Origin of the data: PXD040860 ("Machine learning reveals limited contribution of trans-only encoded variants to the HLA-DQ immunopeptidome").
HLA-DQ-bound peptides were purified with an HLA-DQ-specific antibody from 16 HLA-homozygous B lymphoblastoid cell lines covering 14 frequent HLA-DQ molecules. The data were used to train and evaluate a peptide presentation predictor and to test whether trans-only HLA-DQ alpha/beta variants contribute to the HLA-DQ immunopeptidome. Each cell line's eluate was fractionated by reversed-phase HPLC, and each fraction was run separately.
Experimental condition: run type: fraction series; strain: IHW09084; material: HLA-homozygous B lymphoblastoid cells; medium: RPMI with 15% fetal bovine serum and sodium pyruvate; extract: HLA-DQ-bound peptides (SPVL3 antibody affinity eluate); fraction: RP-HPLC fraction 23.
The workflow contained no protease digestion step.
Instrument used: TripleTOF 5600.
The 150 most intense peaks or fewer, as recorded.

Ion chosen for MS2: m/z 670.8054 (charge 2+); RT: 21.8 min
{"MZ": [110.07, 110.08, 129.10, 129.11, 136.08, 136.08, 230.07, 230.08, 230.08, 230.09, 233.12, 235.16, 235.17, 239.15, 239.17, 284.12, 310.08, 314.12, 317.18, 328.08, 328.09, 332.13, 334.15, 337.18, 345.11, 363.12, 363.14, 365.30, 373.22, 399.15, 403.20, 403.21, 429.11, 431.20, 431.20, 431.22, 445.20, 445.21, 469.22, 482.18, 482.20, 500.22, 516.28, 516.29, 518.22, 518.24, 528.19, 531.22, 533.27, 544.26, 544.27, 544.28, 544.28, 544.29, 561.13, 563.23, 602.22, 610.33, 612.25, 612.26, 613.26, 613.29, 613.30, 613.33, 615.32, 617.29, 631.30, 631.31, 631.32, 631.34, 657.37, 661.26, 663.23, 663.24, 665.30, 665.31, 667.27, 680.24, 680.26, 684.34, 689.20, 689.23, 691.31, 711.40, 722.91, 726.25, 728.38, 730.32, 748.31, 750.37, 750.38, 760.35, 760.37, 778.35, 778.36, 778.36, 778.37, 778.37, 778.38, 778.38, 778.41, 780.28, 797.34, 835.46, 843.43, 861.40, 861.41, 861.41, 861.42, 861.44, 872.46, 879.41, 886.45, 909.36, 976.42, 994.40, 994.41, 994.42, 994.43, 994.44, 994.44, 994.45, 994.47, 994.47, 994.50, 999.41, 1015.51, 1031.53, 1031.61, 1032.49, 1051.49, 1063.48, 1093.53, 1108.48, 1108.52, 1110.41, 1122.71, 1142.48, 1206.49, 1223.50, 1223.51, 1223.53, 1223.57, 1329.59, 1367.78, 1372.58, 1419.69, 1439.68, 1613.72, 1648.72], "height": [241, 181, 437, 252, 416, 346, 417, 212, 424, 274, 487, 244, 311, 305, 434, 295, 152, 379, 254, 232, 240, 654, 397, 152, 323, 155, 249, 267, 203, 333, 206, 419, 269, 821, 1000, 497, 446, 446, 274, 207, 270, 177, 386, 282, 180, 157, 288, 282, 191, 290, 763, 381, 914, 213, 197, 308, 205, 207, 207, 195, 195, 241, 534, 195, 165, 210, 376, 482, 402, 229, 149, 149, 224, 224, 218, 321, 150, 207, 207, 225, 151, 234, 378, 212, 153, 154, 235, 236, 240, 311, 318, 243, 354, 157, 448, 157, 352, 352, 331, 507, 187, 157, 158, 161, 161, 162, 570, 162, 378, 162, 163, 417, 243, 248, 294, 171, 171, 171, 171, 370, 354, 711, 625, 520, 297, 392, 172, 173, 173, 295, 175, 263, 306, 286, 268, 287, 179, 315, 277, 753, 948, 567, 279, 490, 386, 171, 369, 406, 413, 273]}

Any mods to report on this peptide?
Affirmative: oxidation on M4.

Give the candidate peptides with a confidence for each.
* IPSM[Oxidation]VSFTDNDV (prob. 98%)

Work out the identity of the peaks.
233.12 (y2), 445.21 (b4), 516.29 (a5), 544.28 (b5), 563.23 (y5), 613.30 (b6-H2O), 631.31 (b6), 750.38 (a7), 760.37 (b7-H2O), 778.38 (b7), 797.34 (y7), 861.42 (b8-H2O), 994.45 (b9), 1108.48 (b10), 1206.49 (b11-NH3), 1223.53 (b11)

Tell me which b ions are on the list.
b4, b5, b6, b7, b9, b10 and b11.